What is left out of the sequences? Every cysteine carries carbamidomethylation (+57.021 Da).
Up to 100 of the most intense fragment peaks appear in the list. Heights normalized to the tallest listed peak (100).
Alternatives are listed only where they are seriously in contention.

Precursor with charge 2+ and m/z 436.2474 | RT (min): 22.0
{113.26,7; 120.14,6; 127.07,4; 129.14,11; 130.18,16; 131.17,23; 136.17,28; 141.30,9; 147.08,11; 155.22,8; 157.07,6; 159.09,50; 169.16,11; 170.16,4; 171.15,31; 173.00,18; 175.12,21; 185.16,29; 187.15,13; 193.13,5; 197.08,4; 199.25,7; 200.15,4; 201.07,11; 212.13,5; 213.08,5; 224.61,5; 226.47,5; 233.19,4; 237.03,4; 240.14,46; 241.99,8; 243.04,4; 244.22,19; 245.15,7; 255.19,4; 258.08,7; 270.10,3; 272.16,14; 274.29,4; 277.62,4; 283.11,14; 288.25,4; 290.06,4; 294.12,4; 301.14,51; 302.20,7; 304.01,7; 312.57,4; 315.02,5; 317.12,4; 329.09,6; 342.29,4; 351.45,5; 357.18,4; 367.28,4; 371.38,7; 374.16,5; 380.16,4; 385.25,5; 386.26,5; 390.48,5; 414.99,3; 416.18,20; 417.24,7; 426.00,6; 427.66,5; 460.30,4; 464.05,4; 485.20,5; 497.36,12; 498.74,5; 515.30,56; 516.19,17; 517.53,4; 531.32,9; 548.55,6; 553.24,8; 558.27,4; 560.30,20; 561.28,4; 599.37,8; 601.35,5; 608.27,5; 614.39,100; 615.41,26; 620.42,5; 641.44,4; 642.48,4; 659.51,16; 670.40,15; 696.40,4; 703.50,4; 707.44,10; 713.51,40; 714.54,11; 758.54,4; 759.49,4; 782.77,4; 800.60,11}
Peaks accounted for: y1 +K 147.08, y2 +P 244.22, y3 +G 301.14, y4 +D 416.18, y5 +V 515.30, y6 +V 614.39, y7 +V 713.51, y8 +S 800.60, b2 +AS 159.09, y1-H2O 129.14, y1-NH3 130.18, y3-H2O 283.11, y7-NH3 696.40, b3-H2O 240.14, b8-H2O 707.44, a2 131.17, y4 iso1 417.24, y5 iso1 516.19, y6 iso1 615.41, y7 iso1 714.54
Interpretation: ASVVVDGPK
Chance of being right: 99%
Other possibilities: none close
Mods: none; Precursor error: -1.0 ppm; Intensity explained: 48%; Backbone bonds with an ion: 8 of 8; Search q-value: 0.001; Stretches of unproven order: none

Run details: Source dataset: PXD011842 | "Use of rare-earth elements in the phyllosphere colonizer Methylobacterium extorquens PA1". The sample analysed here came from Methylorubrum extorquens PA1. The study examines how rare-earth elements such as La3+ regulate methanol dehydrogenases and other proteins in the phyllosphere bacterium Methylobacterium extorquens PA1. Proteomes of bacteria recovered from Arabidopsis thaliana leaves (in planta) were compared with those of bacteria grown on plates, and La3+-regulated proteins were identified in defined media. The protease here was trypsin. Instrument: Orbitrap Fusion; fragmentation: HCD. The fragment scans are low resolution (about ±0.5 m/z).